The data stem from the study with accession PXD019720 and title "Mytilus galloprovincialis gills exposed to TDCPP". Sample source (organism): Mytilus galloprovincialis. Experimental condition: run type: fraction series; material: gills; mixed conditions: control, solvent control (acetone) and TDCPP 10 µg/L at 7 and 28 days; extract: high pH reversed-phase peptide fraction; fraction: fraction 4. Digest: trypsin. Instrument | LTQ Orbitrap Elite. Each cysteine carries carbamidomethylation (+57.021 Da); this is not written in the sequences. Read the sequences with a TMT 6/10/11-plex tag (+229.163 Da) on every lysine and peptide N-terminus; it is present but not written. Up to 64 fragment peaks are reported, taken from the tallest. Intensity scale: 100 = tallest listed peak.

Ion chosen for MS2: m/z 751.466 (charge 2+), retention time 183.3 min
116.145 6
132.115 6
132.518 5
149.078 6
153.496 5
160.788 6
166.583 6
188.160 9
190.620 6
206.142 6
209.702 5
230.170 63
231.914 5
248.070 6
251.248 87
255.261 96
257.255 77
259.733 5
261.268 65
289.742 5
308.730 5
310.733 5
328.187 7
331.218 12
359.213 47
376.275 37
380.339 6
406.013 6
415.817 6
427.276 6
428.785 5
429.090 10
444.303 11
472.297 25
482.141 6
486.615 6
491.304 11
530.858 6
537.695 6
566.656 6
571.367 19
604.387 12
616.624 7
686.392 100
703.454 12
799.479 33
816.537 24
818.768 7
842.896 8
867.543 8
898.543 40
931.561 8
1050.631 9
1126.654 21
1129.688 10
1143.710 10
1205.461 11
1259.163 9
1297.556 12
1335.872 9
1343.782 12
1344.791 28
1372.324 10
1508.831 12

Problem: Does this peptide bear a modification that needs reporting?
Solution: Nope.

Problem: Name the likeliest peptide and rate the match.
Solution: EIVDLVLDK 99%

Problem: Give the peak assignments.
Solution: 376.275: y1, 491.304: y2, 604.387: y3, 703.454: y4, 816.537: y5, 931.561: y6, 1143.710: y8, 359.213: b1, 472.297: b2, 571.367: b3, 686.392: b4, 799.479: b5, 898.543: b6, 1126.654: b8, 331.218: a1, 444.303: a2, 328.187: internal IVD, 230.170: cleaved tag

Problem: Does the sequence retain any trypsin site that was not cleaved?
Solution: No site was missed.

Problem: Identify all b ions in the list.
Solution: b1, b2, b3, b4, b5, b6 and b8.

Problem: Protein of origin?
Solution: Tubulin alpha chain (MGAL_10B047033, A0A8B6C3H9), residues 114 to 122.

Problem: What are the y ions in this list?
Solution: y1, y2, y3, y4, y5, y6 and y8.